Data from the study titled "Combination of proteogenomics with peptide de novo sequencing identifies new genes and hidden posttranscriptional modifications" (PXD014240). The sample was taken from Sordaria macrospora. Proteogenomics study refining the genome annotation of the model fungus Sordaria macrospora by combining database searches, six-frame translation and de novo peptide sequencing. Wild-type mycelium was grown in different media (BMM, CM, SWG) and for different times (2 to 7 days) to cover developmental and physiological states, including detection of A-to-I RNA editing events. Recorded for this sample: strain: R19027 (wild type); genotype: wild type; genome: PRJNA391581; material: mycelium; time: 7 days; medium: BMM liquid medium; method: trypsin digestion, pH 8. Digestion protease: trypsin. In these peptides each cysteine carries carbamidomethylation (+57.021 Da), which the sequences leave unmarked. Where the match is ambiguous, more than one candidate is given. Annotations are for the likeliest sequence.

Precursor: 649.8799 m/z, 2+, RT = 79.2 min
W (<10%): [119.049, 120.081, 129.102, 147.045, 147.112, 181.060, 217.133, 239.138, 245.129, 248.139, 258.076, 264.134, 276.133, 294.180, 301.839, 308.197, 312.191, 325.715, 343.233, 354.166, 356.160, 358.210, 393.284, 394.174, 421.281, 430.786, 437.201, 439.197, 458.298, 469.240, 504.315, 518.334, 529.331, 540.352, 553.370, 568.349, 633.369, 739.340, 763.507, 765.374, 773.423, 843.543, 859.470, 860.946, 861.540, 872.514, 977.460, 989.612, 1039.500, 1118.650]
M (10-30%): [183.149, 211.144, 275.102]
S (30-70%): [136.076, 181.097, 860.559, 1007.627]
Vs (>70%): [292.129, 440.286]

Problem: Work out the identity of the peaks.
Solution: 147.11 y1 +K, 343.23 y3 +PV, 440.29 y4 +P, 553.37 y5 +I, 325.72 y6^2 +P, 763.51 y7 +L, 860.56 y8 +P, 430.79 y8^2, 1007.63 y9 +F, 504.32 y9^2, 568.35 y10^2 +Q, 292.13 b2 +YQ, 439.20 b3 +F, 859.47 b7, 129.10 y1-18, 1118.65 y10-17, 275.10 b2-17, 264.13 a2, 183.15 internal PL-28, 211.14 internal PL, 217.13 internal FP-28, 245.13 internal FP, 248.14 internal QF-28, 276.13 internal QF, 294.18 internal PPV, 308.20 internal PLP, 358.21 internal FPL, 421.28 internal PLPI, 518.33 internal PLPIP, 120.08 F immonium, 136.08 Y immonium

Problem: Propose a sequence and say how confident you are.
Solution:
1. YQFPLPIPPVK, 99%

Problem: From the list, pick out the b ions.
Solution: b2, b3 and b7.

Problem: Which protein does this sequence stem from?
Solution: Bilirubin oxidase (SMACR_07604, A0A8S9A408), residues 36 to 46.